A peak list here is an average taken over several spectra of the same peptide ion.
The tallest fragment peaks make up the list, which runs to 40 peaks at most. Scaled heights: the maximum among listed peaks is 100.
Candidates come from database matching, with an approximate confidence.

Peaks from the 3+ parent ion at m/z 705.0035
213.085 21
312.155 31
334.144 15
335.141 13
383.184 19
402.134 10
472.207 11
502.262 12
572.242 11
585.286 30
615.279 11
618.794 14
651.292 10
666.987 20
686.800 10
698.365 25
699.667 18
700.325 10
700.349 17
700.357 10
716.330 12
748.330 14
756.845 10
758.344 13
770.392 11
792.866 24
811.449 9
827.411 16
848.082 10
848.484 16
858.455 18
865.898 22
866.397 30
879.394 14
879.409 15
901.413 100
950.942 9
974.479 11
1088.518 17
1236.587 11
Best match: DPVAFANYFNFEILHC(cam)R [secure, 99%]
Modifications: carbamidomethylation on C16 | Elemental formula: C98H137N25O26S | Theoretical neutral mass: 2111.9887 Da | Share of listed intensity explained: 56% | Cleavages seen: 11 of 16 | Stretches of unproven order: D1-P2, F5-A6, N7-F9, C16-R17
Marked peaks:
b2	213.09
b3	312.16
y2	335.14
b4	383.18
y3	472.21
internal-YFNF	572.24
y4	585.29
y5	698.37
y11-NH3(2+)	748.33
y11(2+)	756.85
y6	827.41
y13(2+)	865.90
y13(2+) 13C	866.40
y14(2+)	901.41
y15(2+)	950.94
y7	974.48
y8	1088.52

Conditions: The sample analysed here came from Zea mays. Ion dissociation was performed by CID.